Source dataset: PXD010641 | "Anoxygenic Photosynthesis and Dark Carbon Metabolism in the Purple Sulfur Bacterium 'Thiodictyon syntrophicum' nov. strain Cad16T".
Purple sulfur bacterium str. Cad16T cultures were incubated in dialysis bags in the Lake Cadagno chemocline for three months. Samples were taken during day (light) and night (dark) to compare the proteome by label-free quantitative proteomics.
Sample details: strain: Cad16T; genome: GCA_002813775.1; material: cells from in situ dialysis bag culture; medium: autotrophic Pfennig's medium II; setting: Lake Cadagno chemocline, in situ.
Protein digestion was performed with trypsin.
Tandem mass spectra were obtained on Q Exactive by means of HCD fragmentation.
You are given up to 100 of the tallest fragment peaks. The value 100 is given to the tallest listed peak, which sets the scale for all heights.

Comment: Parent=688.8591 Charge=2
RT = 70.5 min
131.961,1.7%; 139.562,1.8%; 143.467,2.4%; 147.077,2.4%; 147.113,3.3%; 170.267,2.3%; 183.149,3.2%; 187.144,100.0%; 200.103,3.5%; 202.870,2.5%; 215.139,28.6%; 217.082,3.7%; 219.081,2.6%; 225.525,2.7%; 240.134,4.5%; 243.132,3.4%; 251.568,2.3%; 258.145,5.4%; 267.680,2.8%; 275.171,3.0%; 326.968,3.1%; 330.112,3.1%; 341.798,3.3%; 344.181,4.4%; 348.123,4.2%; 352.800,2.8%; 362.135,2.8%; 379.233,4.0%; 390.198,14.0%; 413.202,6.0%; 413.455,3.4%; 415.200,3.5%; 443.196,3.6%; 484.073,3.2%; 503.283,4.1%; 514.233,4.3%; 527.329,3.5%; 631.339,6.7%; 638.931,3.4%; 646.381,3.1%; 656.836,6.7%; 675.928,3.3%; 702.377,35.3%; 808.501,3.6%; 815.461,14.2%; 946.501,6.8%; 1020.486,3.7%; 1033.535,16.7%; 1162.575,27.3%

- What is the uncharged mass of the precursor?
  That works out to 1375.704 Da: (m/z − 1.00728) × 2.

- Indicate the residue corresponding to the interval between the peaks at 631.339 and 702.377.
  That is a gap of 71.038, so it matches alanine (A) (residue mass 71.037).

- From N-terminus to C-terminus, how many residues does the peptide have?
  12 residues long.

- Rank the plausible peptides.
  TIESMIAQIDQK (prob. 0.99)

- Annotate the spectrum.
  a2 at 187.144; y6 at 702.377; b2 at 215.139; y10 at 1162.575; y9 at 1033.535; y7 at 815.461; y3 at 390.198; y8 at 946.501; y5 at 631.339; b4-H2O at 413.202; y2-NH3 at 258.145; b3 at 344.181; int. ESM at 348.123; y4 at 503.283; int. ES at 217.082; int. AQ at 200.103; int. IE at 243.132; y1 at 147.113; int. ESM-H2O at 330.112; y2 at 275.171; int. SM at 219.081

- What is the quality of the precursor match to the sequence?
  The error is +1.4 ppm relative to the theoretical m/z of 688.8581.

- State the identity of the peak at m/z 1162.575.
  m/z 1162.575: y10, the last 10 residues (ESMIAQIDQK), charge 1+.